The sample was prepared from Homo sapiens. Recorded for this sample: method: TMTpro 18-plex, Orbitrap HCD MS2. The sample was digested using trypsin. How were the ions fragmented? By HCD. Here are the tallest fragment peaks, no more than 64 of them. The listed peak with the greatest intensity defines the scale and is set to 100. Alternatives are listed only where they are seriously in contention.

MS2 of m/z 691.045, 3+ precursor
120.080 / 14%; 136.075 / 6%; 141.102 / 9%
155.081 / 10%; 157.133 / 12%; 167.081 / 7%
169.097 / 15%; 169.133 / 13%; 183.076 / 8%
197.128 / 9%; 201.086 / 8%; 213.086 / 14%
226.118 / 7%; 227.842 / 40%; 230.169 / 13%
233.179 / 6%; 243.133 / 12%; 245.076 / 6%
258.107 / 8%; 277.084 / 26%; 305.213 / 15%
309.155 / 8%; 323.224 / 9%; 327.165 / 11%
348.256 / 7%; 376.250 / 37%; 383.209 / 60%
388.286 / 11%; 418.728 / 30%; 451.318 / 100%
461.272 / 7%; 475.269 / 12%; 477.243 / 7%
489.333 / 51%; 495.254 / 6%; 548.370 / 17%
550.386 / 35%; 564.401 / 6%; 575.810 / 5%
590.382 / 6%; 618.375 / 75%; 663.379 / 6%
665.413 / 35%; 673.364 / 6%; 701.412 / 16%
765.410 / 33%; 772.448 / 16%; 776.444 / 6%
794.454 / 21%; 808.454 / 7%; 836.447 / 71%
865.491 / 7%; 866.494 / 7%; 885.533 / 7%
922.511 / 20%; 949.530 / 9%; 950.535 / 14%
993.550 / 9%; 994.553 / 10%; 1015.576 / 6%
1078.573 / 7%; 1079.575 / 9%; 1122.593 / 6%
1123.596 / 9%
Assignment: [TMTpro]-ALEM[Oxidation]AIEAGAEDVK[TMTpro] - very strong, 99%
Monoisotopic mass: 2070.1164 Da | Explained intensity: 64% | Bond coverage: 13 of 13 | Protein match: Translational activator of cytochrome c oxidase 1 (TACO1, Q9BSH4) | Protein positions: 206-219
Identified fragments: 183.08 = int(EA-H2O), 201.09 = int(EA), 243.13 = int(LE), 245.08 = int(ED), 258.11 = int(EAG), 277.08 = int(EM[Oxidation]), 305.21 = tag ion, 348.26 = a1, 376.25 = b1, 451.32 = y1, 489.33 = b2, 550.39 = y2, 590.38 = a3, 618.38 = b3, 665.41 = y3, 701.41 = b4-CH4SO, 765.41 = b4, 772.45 = b5-CH4SO, 776.44 = y4-H2O, 794.45 = y4, 808.45 = a5, 836.45 = b5, 865.49 = y5, 866.49 = y5 isotope, 885.53 = b6-CH4SO, 922.51 = y6, 949.53 = b6, 993.55 = y7, 994.55 = y7 isotope, 1078.57 = b7, 1079.58 = b7 isotope, 1122.59 = y8, 1123.60 = y8 isotope